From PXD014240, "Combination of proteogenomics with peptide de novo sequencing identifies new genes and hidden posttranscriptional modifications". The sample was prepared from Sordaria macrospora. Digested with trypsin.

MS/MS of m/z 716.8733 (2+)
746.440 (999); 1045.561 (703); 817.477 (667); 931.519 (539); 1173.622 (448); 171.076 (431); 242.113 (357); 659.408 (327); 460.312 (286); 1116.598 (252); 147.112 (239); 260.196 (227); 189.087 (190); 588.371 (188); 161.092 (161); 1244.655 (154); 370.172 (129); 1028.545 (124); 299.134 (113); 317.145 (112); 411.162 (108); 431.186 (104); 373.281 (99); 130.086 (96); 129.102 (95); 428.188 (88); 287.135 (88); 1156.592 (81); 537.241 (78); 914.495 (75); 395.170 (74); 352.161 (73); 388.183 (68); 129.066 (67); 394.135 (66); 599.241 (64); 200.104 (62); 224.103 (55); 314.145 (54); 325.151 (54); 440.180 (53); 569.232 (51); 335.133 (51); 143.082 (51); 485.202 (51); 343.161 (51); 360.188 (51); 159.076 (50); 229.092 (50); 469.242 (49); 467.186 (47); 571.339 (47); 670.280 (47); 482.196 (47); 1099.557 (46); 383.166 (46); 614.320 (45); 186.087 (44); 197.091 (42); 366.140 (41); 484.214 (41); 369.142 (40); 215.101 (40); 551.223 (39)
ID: TSAGANNASAQSLLK (confidence 99%)
Mods: none
Chemical formula: C58H101N19O23
Monoisotopic mass: 1431.7318 Da
Precursor error: +0.2 ppm
Intensity explained: 84%
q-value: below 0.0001
From protein: Proteasome subunit alpha type (SMACR_06967, A0A8S8ZLQ7)
Protein's organism: Sordaria macrospora
Precursor neutral mass: 1431.732 Da
Cleavage: one end was not made by the enzyme
Residues the ladder does not order: T1-S2
Fragment matches: y1+ +K = 147.112 | y2+ +L = 260.196 | y3+ +L = 373.281 | y4+ +S = 460.312 | y5+ +Q = 588.371 | y6+ +A = 659.408 | y7+ +S = 746.440 | y8+ +A = 817.477 | y9+ +N = 931.519 | y10+ +N = 1045.561 | y11+ +A = 1116.598 | y12+ +G = 1173.622 | y13+ +A = 1244.655 | b2+ +TS = 189.087 | b4+ +AG = 317.145 | b5+ +A = 388.183 | y1-H2O+ = 129.102 | y1-NH3+ = 130.086 | y5-NH3+ = 571.339 | y9-NH3+ = 914.495 | y12-NH3+ = 1156.592 | y13-NH3++ = 614.320 | b2-H2O+ = 171.076 | b3-H2O+ = 242.113 | b4-H2O+ = 299.134 | b5-H2O+ = 370.172 | b6-H2O+ = 484.214 | b6-NH3+ = 485.202 | b7-NH3+ = 599.241 | b8-NH3+ = 670.280 | a2+ = 161.092 | a5+ = 360.188 | internal AG = 129.066 | internal SA = 159.076 | internal AN = 186.087 | internal AQ = 200.104 | internal NN = 229.092 | internal SAQ = 287.135 | internal AGAN = 314.145